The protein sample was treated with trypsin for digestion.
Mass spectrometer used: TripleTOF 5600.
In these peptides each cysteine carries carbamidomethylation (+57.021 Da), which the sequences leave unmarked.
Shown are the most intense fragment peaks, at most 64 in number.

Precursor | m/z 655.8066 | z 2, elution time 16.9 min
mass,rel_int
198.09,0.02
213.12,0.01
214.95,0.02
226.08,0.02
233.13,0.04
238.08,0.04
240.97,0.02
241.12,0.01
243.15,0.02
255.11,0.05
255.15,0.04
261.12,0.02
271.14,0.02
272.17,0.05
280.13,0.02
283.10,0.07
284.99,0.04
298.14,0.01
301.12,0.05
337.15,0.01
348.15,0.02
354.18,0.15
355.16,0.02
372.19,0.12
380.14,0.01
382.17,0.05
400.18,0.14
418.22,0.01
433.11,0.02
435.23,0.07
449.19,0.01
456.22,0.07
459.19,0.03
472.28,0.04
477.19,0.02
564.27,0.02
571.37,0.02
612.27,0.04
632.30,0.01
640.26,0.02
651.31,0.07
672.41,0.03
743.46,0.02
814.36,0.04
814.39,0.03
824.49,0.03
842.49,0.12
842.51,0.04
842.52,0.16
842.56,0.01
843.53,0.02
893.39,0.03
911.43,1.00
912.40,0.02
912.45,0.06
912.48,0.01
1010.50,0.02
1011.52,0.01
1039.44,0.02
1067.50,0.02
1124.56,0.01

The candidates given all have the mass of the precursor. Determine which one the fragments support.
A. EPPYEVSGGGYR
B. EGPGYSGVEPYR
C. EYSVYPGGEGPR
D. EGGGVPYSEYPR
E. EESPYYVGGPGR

Candidate D, EGGGVPYSEYPR.

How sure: 0.99
Matched peaks: 226.08 [b3-18] | 233.13 [internal PY-28] | 255.15 [y2-17] | 261.12 [internal PY] | 271.14 [internal GGGV] | 272.17 [y2] | 283.10 [b4-18] | 301.12 [b4] | 372.19 [a5] | 382.17 [b5-18] | 400.18 [b5] | 418.22 [y3-17] | 435.23 [y3] | 456.22 [y7^2] | 564.27 [y4] | 651.31 [y5] | 814.36 [y6] | 911.43 [y7] | 1010.50 [y8] | 1039.44 [b10] | 1124.56 [y10]